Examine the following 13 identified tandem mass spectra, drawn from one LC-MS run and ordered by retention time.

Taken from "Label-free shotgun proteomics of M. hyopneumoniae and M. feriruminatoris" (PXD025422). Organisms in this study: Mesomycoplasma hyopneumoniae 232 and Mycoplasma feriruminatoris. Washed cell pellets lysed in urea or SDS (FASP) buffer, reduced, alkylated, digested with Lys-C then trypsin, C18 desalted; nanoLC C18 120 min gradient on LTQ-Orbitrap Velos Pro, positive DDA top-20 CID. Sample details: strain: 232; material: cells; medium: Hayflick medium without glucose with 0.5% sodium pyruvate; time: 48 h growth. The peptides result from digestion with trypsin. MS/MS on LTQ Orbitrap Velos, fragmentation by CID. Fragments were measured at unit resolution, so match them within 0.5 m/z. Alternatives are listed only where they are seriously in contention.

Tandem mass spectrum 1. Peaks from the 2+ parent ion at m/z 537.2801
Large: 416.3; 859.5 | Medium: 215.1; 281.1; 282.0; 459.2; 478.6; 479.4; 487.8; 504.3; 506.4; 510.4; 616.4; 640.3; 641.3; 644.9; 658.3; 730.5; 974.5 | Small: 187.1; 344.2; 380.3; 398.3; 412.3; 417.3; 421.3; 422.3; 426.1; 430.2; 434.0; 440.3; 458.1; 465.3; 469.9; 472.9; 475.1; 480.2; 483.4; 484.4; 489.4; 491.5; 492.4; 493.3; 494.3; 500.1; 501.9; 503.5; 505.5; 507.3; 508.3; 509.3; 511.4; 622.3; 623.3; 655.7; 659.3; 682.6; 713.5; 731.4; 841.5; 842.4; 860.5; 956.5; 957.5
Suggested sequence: VDENSLPATK
Posterior probability: 0.99
Also possible: none found
Precursor mass error: +5.2 ppm
Bonds covered: 5 of 9
Peaks accounted for: [(416.3, "y4"), (616.4, "y6"), (730.5, "y7"), (859.5, "y8"), (974.5, "y9"), (487.8, "y9^2"), (215.1, "b2"), (344.2, "b3"), (458.1, "b4"), (658.3, "b6"), (398.3, "y4-H2O"), (713.5, "y7-NH3"), (841.5, "y8-H2O"), (842.4, "y8-NH3"), (421.3, "y8-H2O^2"), (956.5, "y9-H2O"), (957.5, "y9-NH3"), (440.3, "b4-H2O"), (640.3, "b6-H2O"), (641.3, "b6-NH3"), (187.1, "a2"), (417.3, "y4 13C"), (659.3, "b6 13C"), (731.4, "y7 13C"), (860.5, "y8 13C")]

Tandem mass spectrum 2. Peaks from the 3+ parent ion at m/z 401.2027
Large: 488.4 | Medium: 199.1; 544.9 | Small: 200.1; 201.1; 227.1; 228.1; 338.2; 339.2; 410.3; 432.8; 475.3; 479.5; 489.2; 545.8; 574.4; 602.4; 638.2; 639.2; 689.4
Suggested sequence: LIGVHNDDYR
Posterior probability: 0.90
Also possible: none found
Precursor mass error: -2.0 ppm
Bonds covered: 4 of 9
Peaks accounted for: [(338.2, "y2"), (410.3, "y6^2"), (488.4, "y8^2"), (544.9, "y9^2"), (199.1, "a2")]

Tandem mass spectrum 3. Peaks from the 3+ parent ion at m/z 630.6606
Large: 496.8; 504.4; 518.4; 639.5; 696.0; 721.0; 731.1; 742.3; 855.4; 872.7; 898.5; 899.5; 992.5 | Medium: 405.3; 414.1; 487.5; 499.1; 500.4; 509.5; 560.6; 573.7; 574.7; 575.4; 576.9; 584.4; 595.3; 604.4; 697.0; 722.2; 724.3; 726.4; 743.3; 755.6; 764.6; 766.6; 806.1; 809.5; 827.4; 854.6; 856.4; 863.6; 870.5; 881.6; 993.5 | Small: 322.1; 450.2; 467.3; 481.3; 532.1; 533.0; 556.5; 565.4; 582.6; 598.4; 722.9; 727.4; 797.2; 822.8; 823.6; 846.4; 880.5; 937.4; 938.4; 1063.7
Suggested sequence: ARGITINTAHIEYSTDK
Posterior probability: 0.99
Also possible: none found
Precursor mass error: -2.3 ppm
Bonds covered: 10 of 16
Peaks accounted for: [(450.2, "y4"), (742.3, "y6"), (855.4, "y7"), (992.5, "y8"), (496.8, "y8^2"), (696.0, "y12^2"), (726.4, "b7"), (827.4, "b8"), (898.5, "b9"), (518.4, "b10^2"), (639.5, "b12^2"), (721.0, "b13^2"), (764.6, "b14^2"), (872.7, "b16^2"), (724.3, "y6-H2O"), (755.6, "b14-H2O^2"), (806.1, "b15-H2O^2"), (584.4, "a6"), (595.3, "b6-NH3 or y5-H2O"), (727.4, "b7 13C"), (743.3, "y6 13C"), (856.4, "y7 13C"), (899.5, "b9 13C"), (993.5, "y8 13C")]

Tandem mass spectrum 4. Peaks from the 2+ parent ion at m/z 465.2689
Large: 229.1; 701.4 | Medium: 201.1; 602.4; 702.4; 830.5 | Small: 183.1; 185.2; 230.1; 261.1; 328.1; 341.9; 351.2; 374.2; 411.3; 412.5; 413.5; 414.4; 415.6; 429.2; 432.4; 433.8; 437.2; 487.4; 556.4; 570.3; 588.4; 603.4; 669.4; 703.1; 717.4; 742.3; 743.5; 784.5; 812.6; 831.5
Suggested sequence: VEVDLINK
Posterior probability: 0.99
Also possible: none found
Precursor mass error: +0.3 ppm
Bonds covered: 6 of 7
Peaks accounted for: [(261.1, "y2"), (374.2, "y3"), (487.4, "y4"), (602.4, "y5"), (701.4, "y6"), (830.5, "y7"), (229.1, "b2"), (328.1, "b3"), (556.4, "b5"), (669.4, "b6"), (812.6, "y7-H2O"), (201.1, "a2"), (603.4, "y5 13C"), (702.4, "y6 13C"), (831.5, "y7 13C")]

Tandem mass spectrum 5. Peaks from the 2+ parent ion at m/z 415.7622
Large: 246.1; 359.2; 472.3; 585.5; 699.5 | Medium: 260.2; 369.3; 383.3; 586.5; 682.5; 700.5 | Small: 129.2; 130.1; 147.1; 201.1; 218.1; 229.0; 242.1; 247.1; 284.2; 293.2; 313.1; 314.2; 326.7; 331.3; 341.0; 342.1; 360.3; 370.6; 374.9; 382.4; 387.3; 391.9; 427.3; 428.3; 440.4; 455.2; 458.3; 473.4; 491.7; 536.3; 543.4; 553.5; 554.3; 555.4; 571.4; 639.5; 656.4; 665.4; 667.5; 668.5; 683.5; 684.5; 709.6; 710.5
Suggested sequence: MNILVIK
Posterior probability: 0.99
Also possible: none found
Precursor mass error: +0.4 ppm
Bonds covered: 5 of 6
Peaks accounted for: [(147.1, "y1"), (260.2, "y2"), (472.3, "y4"), (585.5, "y5"), (699.5, "y6"), (246.1, "b2"), (571.4, "b5"), (684.5, "b6"), (130.1, "y1-NH3"), (682.5, "y6-NH3"), (229.0, "b2-NH3"), (342.1, "b3-NH3"), (455.2, "b4-NH3"), (554.3, "b5-NH3"), (667.5, "b6-NH3"), (331.3, "a3"), (359.2, "b3 or y3"), (473.4, "y4 13C"), (555.4, "b5-NH3 13C"), (586.5, "y5 13C"), (668.5, "b6-NH3 13C"), (683.5, "y6-NH3 13C"), (700.5, "y6 13C")]

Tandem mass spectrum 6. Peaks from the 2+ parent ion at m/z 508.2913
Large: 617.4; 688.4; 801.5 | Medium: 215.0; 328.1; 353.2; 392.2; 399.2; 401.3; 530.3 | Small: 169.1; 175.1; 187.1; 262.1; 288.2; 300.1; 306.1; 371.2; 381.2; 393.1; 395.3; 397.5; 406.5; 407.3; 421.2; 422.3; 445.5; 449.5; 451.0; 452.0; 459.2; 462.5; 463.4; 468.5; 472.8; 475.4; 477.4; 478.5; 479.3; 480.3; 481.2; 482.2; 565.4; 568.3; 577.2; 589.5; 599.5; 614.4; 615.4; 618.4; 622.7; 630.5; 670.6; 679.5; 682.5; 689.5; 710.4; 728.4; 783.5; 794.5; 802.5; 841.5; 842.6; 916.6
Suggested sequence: VDLASEIIR
Posterior probability: 0.99
Also possible: none found
Precursor mass error: -2.9 ppm
Bonds covered: 8 of 8
Peaks accounted for: [(175.1, "y1"), (288.2, "y2"), (401.3, "y3"), (530.3, "y4"), (617.4, "y5"), (688.4, "y6"), (801.5, "y7"), (916.6, "y8"), (215.0, "b2"), (328.1, "b3"), (399.2, "b4"), (615.4, "b6"), (728.4, "b7"), (841.5, "b8"), (599.5, "y5-H2O"), (783.5, "y7-H2O"), (381.2, "b4-H2O"), (710.4, "b7-H2O"), (187.1, "a2"), (300.1, "a3"), (371.2, "a4"), (618.4, "y5 13C"), (689.5, "y6 13C"), (802.5, "y7 13C"), (842.6, "b8 13C")]

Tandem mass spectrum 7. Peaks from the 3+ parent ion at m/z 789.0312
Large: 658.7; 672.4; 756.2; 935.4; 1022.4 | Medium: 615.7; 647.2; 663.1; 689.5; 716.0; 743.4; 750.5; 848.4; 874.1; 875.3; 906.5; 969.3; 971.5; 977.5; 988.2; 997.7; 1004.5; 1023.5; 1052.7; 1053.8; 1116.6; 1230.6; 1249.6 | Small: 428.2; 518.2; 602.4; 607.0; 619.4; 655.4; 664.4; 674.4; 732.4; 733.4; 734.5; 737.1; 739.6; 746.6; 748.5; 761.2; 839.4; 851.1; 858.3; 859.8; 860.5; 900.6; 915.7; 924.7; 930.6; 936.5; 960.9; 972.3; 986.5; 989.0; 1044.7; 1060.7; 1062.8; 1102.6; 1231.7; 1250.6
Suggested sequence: LQEFENNLQNLSSDNDLEDK
Posterior probability: 0.99
Also possible: none found
Precursor mass error: +0.0 ppm
Bonds covered: 15 of 19
Peaks accounted for: [(619.4, "y5"), (733.4, "y6"), (848.4, "y7"), (935.4, "y8"), (1022.4, "y9"), (1249.6, "y11"), (689.5, "y12^2"), (924.7, "y16^2"), (1062.8, "y18^2"), (518.2, "b4"), (647.2, "b5"), (761.2, "b6"), (875.3, "b7"), (1116.6, "b9"), (1230.6, "b10"), (672.4, "b11^2"), (716.0, "b12^2"), (874.1, "b15^2"), (988.2, "b17^2"), (1052.7, "b18^2"), (602.4, "y5-NH3"), (851.1, "y15-H2O^2"), (743.4, "b6-H2O"), (858.3, "b7-NH3"), (971.5, "b8-NH3"), (607.0, "b10-H2O^2"), (750.5, "b13-H2O^2"), (936.5, "y8 13C"), (972.3, "b8-NH3 13C"), (1023.5, "y9 13C"), (1231.7, "b10 13C"), (1250.6, "y11 13C")]

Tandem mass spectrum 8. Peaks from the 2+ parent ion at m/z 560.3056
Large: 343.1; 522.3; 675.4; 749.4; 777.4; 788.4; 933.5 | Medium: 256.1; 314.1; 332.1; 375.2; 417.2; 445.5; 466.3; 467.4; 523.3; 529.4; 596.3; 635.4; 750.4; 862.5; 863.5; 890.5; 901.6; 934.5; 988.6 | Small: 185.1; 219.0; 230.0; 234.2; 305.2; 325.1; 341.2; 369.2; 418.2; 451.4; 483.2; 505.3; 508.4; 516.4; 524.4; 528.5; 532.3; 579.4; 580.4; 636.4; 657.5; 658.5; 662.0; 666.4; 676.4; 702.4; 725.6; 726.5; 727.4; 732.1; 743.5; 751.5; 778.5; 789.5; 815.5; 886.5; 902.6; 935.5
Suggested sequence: MSLIEQLASK
Posterior probability: 0.99
Also possible: none found
Precursor mass error: -3.5 ppm
Bonds covered: 7 of 9
Peaks accounted for: [(234.2, "y2"), (305.2, "y3"), (418.2, "y4"), (675.4, "y6"), (788.4, "y7"), (901.6, "y8"), (451.4, "y8^2"), (988.6, "y9"), (219.0, "b2"), (332.1, "b3"), (702.4, "b6"), (815.5, "b7"), (886.5, "b8"), (529.4, "y5-NH3"), (314.1, "b3-H2O"), (417.2, "a4"), (676.4, "y6 13C"), (789.5, "y7 13C"), (902.6, "y8 13C")]

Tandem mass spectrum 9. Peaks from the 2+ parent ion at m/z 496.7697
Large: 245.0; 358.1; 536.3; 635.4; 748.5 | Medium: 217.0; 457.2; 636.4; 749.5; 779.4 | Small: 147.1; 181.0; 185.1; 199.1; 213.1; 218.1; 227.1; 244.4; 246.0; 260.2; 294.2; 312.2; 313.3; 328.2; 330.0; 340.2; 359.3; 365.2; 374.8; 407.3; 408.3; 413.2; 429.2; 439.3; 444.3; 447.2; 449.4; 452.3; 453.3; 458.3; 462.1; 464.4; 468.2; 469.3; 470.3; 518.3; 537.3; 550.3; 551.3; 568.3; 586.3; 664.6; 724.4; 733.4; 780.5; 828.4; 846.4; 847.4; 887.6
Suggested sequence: DELVEFLK
Posterior probability: 0.99
Also possible: none found
Precursor mass error: +2.2 ppm
Bonds covered: 5 of 7
Peaks accounted for: [(407.3, "y3"), (536.3, "y4"), (635.4, "y5"), (748.5, "y6"), (374.8, "y6^2"), (245.0, "b2"), (358.1, "b3"), (457.2, "b4"), (586.3, "b5"), (846.4, "b7"), (518.3, "y4-H2O"), (340.2, "b3-H2O"), (217.0, "a2"), (330.0, "a3"), (429.2, "a4"), (359.3, "b3 13C"), (408.3, "y3 13C"), (458.3, "b4 13C"), (537.3, "y4 13C"), (636.4, "y5 13C"), (749.5, "y6 13C"), (847.4, "b7 13C")]

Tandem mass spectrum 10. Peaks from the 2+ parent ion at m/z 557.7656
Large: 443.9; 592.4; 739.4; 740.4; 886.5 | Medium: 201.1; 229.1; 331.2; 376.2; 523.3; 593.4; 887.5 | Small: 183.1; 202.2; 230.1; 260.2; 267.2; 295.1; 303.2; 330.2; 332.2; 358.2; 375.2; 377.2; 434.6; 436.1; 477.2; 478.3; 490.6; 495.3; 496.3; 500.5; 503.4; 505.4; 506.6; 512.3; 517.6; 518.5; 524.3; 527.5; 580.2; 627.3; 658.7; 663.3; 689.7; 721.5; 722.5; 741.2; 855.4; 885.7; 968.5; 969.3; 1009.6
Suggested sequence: DLFFGC[Carbamidomethyl]DLK
Posterior probability: 0.99
Also possible: none found
Precursor mass error: +0.1 ppm
Bonds covered: 7 of 8
Peaks accounted for: [(260.2, "y2"), (375.2, "y3"), (592.4, "y5"), (739.4, "y6"), (886.5, "y7"), (443.9, "y7^2"), (500.5, "y8^2"), (229.1, "b2"), (376.2, "b3"), (523.3, "b4"), (855.4, "b7"), (968.5, "b8"), (505.4, "b4-H2O"), (201.1, "a2"), (495.3, "a4"), (377.2, "b3 13C"), (524.3, "b4 13C"), (593.4, "y5 13C"), (887.5, "y7 13C"), (969.3, "b8 13C")]

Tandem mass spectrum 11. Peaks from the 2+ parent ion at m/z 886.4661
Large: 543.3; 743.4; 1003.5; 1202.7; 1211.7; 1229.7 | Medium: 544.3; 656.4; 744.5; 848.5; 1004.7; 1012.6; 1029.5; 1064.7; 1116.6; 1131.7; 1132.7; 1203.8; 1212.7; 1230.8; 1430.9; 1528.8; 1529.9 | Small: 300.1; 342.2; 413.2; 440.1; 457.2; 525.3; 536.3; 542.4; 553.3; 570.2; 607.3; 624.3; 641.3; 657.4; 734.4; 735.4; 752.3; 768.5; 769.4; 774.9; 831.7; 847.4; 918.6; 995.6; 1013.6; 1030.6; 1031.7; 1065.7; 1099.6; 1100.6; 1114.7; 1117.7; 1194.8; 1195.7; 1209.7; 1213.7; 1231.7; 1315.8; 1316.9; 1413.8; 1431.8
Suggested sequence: NNLDIAQLFSLPSDPK
Posterior probability: 0.99
Also possible: none found
Precursor mass error: +1.4 ppm
Bonds covered: 10 of 15
Peaks accounted for: [(543.3, "y5"), (656.4, "y6"), (743.4, "y7"), (1003.5, "y9"), (1131.7, "y10"), (1202.7, "y11"), (1315.8, "y12"), (1430.9, "y13"), (457.2, "b4"), (570.2, "b5"), (641.3, "b6"), (769.4, "b7"), (1029.5, "b9"), (1116.6, "b10"), (1229.7, "b11"), (1413.8, "b13"), (1528.8, "b14"), (525.3, "y5-H2O"), (1114.7, "y10-NH3"), (440.1, "b4-NH3"), (553.3, "b5-NH3"), (624.3, "b6-NH3"), (752.3, "b7-NH3"), (1012.6, "b9-NH3"), (1099.6, "b10-NH3"), (1211.7, "b11-H2O"), (542.4, "a5"), (544.3, "y5 13C"), (657.4, "y6 13C"), (744.5, "y7 13C"), (1004.7, "y9 13C"), (1013.6, "b9-NH3 13C"), (1030.6, "b9 13C"), (1100.6, "b10-NH3 13C"), (1117.7, "b10 13C"), (1132.7, "y10 13C"), (1203.8, "y11 13C"), (1230.8, "b11 13C"), (1316.9, "y12 13C"), (1431.8, "y13 13C"), (1529.9, "b14 13C")]

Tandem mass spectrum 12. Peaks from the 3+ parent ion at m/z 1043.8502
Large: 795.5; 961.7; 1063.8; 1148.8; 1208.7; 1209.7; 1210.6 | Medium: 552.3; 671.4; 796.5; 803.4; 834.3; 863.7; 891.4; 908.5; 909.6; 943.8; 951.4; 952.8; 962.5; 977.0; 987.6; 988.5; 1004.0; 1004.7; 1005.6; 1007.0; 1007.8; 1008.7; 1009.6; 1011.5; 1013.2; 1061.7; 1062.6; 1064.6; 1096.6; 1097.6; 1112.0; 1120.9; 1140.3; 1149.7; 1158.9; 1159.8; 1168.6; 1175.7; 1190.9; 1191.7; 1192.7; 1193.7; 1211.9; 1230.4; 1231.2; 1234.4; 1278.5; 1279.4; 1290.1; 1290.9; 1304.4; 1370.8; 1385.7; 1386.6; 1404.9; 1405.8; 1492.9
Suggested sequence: LAPNQFYGLGFPVSEGELNSTLNEYQNK
Posterior probability: 0.90
Also possible: none found
Precursor mass error: +6.3 ppm
Bonds covered: 11 of 27
Peaks accounted for: [(552.3, "y4"), (795.5, "y6"), (908.5, "y7"), (1009.6, "y8"), (1096.6, "y9"), (863.7, "y15^2"), (961.7, "y17^2"), (1063.8, "y19^2"), (1148.8, "y21^2"), (1230.4, "y22^2"), (671.4, "b6"), (1004.7, "b9"), (1061.7, "b10"), (1208.7, "b11"), (1404.9, "b13"), (987.6, "b9-NH3"), (891.4, "b8 or y7-NH3"), (796.5, "y6 13C"), (1062.6, "b10 13C"), (1097.6, "y9 13C"), (1405.8, "b13 13C")]

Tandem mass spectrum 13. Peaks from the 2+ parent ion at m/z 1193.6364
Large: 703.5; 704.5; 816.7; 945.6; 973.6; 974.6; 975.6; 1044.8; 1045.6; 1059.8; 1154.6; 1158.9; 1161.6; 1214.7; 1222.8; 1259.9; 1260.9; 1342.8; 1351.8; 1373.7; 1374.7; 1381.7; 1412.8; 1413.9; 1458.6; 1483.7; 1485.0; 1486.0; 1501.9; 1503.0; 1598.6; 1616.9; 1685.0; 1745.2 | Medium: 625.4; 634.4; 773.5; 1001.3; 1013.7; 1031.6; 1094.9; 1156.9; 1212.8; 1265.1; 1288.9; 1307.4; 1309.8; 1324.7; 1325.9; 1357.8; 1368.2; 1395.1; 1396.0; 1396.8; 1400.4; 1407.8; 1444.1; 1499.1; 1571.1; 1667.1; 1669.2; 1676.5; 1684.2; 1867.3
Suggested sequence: IIDEATEIQNSLNEISNTLIR
Posterior probability: 0.90
Also possible: none found
Precursor mass error: +8.2 ppm
Bonds covered: 8 of 20
Peaks accounted for: [(703.5, "y6"), (816.7, "y7"), (945.6, "y8"), (1059.8, "y9"), (1259.9, "y11"), (1373.7, "y12"), (1501.9, "y13"), (1013.7, "b9"), (1214.7, "b11"), (1571.1, "b14"), (1684.2, "b15"), (625.4, "b6-H2O"), (1309.8, "b12-H2O"), (704.5, "y6 13C"), (1260.9, "y11 13C")]